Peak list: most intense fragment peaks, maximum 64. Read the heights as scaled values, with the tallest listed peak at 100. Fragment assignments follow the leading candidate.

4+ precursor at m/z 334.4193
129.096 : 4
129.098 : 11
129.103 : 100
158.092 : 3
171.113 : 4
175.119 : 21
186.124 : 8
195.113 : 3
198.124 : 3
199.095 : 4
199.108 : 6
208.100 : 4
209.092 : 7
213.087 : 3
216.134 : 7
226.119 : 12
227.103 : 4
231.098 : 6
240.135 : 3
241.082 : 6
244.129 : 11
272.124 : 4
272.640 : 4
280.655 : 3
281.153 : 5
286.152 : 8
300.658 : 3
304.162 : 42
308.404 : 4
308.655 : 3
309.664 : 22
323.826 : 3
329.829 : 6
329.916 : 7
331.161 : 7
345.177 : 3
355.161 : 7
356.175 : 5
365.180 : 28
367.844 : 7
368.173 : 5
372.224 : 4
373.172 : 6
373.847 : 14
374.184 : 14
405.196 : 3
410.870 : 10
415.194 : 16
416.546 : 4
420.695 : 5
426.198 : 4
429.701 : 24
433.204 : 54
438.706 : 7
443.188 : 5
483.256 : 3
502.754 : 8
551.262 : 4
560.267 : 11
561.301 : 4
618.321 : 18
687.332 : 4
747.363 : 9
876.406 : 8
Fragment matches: y1-NH3+ 158.092, y1+ 175.119, internal GK 186.124, b2-H2O+ 198.124, b2-NH3+ 199.108, y3-H2O++ 208.100, b2+ 216.134, internal KD 244.129, y4-NH3++ 272.640, y4++ 281.153, y2-H2O+ 286.152, y5-H2O++ 300.658, y2+ 304.162, y5++ 309.664, parent-H2O++++ 329.916, b3+ 331.161, internal DKE-H2O 355.161, y6-H2O++ 365.180, internal KDK 372.224, internal DKE 373.172, y9+++ 373.847, y6++ 374.184, y3-H2O+ 415.194, y10+++ 416.546, y7-H2O++ 429.701, y3+ 433.204, y7++ 438.706, y8++ 502.754, y9-H2O++ 551.262, y9++ 560.267, y4+ 561.301, y5+ 618.321, y6+ 747.363, y7+ 876.406
Putative peptide: SKDKEEGKEER
Assignment confidence: near certain
Close rivals: none close
Calculated mass: 1333.6474 Da | Precursor mass error: +0.5 ppm | Explained intensity: 62% | From protein: Rab-like protein 6 (RABL6, Q3YEC7) | Species: Homo sapiens | Observed mass: 1333.648 Da | Stretches of unproven order: none

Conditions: The sample was obtained from Homo sapiens. Recorded for this sample: clinical group: histologically normal; time: adult; material: frontal cortex; extract: basic reversed-phase peptide fractionation; method: basic reversed-phase fractionation, LTQ Orbitrap Elite; fraction: 16. Digestion of the proteins employed trypsin. Fragmentation | HCD.